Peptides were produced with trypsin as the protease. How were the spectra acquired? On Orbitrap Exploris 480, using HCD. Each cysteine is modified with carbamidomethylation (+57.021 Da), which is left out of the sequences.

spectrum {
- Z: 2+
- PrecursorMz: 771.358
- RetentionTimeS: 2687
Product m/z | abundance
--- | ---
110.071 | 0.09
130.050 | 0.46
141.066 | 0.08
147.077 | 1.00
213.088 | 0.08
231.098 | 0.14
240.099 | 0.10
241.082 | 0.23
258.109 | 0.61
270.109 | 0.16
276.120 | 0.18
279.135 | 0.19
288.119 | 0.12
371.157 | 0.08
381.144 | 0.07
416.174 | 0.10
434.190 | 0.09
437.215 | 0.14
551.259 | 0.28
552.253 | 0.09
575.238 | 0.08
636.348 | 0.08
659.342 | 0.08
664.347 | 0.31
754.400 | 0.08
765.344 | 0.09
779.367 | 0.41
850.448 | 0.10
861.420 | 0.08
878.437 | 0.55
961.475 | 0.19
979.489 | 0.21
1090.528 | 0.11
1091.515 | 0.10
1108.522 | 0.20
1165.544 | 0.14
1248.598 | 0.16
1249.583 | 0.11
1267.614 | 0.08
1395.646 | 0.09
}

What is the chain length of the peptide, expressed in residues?
The peptide has 14 residues.

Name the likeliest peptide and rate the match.
1. LGEHNIDVTEGTEQ: confident

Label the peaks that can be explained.
- 147.08: y1
- 276.12: y2
- 434.19: y4
- 437.22: b4
- 551.26: b5
- 664.35: b6
- 779.37: b7
- 878.44: b8
- 979.49: b9
- 1108.52: b10
- 1165.54: b11
- 1395.65: b13
- 130.05: y1-NH3
- 258.11: y2-H2O
- 416.17: y4-H2O
- 861.42: b8-NH3
- 961.48: b9-H2O
- 1090.53: b10-H2O
- 1091.52: b10-NH3
- 1248.60: b12-H2O
- 1249.58: b12-NH3
- 636.35: a6
- 850.45: a8
- 213.09: int(TE-H2O)
- 231.10: int(TE)
- 270.11: int(TEG-H2O)
- 288.12: int(TEG)
- 110.07: imm H

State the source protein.
trypsin (prss1, Q561Z7), residues 74 to 87.

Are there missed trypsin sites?
None were missed.

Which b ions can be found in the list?
b4, b5, b6, b7, b8, b9, b10, b11 and b13.